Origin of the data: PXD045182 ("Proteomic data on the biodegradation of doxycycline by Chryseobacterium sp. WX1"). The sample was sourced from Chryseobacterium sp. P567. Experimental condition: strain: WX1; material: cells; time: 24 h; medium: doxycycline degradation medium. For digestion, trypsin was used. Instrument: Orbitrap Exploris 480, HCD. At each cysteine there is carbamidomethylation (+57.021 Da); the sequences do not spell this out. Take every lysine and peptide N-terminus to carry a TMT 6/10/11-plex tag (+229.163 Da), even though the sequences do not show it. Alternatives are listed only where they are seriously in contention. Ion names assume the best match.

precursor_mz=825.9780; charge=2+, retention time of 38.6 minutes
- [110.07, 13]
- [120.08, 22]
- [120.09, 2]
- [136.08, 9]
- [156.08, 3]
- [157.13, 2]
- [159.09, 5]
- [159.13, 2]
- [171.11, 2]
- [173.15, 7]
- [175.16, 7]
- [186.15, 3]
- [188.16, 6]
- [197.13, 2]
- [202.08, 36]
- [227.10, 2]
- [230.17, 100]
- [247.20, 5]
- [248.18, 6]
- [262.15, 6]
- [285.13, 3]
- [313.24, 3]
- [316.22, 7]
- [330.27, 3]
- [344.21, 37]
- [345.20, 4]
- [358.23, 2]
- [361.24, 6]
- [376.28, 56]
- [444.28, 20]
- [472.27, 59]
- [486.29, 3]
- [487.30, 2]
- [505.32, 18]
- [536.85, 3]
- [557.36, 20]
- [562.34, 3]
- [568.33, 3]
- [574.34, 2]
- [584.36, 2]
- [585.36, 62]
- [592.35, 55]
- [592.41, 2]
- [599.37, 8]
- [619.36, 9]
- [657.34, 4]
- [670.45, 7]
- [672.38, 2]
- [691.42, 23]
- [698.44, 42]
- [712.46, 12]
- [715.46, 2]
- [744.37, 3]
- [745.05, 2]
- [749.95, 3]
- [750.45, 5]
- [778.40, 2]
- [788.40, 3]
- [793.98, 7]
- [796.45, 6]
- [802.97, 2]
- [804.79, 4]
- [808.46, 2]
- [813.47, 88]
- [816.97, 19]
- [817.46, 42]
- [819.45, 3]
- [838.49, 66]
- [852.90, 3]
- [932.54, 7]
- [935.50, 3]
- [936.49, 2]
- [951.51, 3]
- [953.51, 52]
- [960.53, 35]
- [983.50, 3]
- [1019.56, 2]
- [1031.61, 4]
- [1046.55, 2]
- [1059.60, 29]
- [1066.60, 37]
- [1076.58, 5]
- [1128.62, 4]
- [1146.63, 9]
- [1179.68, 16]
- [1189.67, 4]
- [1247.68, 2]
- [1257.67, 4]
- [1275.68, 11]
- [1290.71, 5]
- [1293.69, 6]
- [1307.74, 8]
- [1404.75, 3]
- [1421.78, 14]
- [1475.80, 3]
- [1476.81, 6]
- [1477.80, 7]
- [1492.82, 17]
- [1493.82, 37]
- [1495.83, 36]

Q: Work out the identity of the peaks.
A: y1 (376.28), y2 (505.32), y3 (592.35), y4 (691.42), y5 (838.49), y6 (953.51), y7 (1066.60), y8 (1179.68), y9 (1307.74), b1 (344.21), b2 (472.27), b3 (585.36), b4 (698.44), b5 (813.47), b6 (960.53), b7 (1059.60), b8 (1146.63), b9 (1275.68), y2-H2O (487.30), y3-H2O (574.34), y6-H2O (935.50), y6-NH3 (936.49), y9-NH3 (1290.71), b3-NH3 (568.33), b8-H2O (1128.62), b9-H2O (1257.67), a1 (316.22), a2 (444.28), a3 (557.36), a6 (932.54), a7 (1031.61), a9 (1247.68), precursor-H2O++ (816.97), precursor-NH3++ (817.46), immonium F (120.08), whole tag (230.17)

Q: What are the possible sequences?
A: NQLIDFVSEK
Conf.: almost certain

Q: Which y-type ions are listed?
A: y1, y2, y3, y4, y5, y6, y7, y8 and y9.

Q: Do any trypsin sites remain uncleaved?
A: No missed cleavages.

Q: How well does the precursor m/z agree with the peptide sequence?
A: That is an error of +1.2 ppm, since the calculated m/z is 825.9770.